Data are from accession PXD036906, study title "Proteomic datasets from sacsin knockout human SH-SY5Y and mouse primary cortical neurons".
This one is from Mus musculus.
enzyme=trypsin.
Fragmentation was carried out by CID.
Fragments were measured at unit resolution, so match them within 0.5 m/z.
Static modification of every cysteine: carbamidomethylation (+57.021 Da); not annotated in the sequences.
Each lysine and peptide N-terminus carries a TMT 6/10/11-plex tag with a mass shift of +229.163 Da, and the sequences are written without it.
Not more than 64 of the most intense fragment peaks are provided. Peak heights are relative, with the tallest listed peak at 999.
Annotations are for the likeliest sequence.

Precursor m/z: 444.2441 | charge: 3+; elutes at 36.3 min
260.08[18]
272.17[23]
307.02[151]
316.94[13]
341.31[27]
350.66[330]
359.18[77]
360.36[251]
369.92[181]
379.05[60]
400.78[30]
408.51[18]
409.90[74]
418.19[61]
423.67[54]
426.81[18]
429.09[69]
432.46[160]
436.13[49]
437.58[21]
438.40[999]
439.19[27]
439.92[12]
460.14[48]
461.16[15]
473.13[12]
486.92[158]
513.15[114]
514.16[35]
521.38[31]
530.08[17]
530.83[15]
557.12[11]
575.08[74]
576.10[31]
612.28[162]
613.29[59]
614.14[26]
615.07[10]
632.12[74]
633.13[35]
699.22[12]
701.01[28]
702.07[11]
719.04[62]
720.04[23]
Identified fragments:
y2: 272.17
y3: 359.18
y4: 460.14
y5: 575.08
y6: 632.12
y7^2: 360.36
b3: 513.15
b4: 612.28
b5^2: 350.66
b7^2: 436.13
b8^2: 486.92
prec-H2O^3: 438.40
y4 M+1: 461.16
b3 M+1: 514.16
y5 M+1: 576.10
b4 M+1: 613.29
y6 M+1: 633.13
Putative peptide: SPVVSGDTSPR
Reliability: 99%
PTMs: only the fixed ones | Monoisotopic mass: 1329.7091 Da | Bonds covered: 7 of 10 | From protein: Microtubule-associated protein tau (Mapt, P10637) | Order not shown by the fragments: S1-V3, P10-R11